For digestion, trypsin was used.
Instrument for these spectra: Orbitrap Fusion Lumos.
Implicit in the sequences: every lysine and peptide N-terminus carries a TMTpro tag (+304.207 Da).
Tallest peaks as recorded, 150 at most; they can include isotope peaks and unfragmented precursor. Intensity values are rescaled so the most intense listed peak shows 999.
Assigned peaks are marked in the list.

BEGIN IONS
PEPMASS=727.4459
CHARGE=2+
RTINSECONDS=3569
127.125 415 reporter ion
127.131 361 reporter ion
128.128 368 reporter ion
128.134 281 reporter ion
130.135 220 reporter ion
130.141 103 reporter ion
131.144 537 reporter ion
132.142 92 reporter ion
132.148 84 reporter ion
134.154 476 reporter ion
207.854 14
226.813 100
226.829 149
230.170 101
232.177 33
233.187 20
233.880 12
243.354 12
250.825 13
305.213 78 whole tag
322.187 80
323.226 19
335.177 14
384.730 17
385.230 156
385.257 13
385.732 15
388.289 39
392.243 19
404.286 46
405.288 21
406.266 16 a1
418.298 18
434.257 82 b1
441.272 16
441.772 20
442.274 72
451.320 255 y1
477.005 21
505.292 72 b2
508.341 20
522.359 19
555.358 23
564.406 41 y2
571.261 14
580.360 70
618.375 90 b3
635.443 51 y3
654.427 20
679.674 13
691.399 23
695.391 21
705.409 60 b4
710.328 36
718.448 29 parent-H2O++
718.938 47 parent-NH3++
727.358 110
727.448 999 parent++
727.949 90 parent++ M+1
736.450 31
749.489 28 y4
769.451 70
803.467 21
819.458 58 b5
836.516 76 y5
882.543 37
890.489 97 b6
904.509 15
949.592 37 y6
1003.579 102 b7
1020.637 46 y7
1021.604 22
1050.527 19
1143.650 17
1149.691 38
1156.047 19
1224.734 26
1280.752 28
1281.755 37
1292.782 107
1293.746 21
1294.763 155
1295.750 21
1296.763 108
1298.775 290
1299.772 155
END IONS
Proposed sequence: EALSNALK [99%]
Modifications: only the fixed ones; Calculated monoisotopic mass: 1452.8797 Da; Error: -1.7 ppm; Explained intensity: 67%; Precursor neutral mass: 1452.877 Da; Residues the ladder does not order: none